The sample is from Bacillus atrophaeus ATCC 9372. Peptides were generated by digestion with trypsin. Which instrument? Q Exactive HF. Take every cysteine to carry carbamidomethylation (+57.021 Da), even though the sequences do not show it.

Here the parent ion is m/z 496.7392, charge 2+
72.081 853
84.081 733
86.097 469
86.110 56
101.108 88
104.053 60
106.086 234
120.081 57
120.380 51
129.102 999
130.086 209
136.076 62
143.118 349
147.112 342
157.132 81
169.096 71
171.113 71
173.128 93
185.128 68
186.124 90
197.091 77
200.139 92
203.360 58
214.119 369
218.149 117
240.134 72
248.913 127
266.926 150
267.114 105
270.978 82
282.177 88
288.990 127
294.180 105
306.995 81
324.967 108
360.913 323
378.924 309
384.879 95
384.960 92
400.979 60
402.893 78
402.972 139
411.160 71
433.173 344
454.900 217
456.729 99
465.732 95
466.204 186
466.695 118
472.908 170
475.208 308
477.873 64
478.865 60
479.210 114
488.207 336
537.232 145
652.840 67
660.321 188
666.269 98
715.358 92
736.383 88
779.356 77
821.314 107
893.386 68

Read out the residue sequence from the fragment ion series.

Precursor (2+) at m/z 496.7392: neutral mass 991.464 Da.

For the y series, read from the C-terminus and start from water plus a proton (19.018):
y1 147.112: +128.094 = K
y? 537.232: +390.120 = an unresolved gap
y? 666.269: +129.037 = E
y? 779.356: +113.087 = L/I
y? 893.386: +114.030 = N
MH+ minus the last y ion: 99.09 = V

These singly charged ions give only part of the sequence: VNLE(390.120 Da)K. Mass does not tell L from I, so L stands for either.

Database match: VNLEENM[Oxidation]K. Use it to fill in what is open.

The gap of 390.120 is ENM[Oxidation], calculated 390.121.
Peptide mass: 991.464 Da (calculated).

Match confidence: near certain
Peak identities: {"Imm-V": 72.081, "Imm-K-17": 84.081, "Imm-L/I": 86.097, "Imm-K": 101.108, "Imm-M": 104.053, "y1-18": 129.102, "y1-17": 130.086, "y1": 147.112, "a2": 186.124, "b2-17": 197.091, "b2": 214.119, "y4": 537.232, "y5": 666.269, "y6-64": 715.358, "y6": 779.356, "y7": 893.386}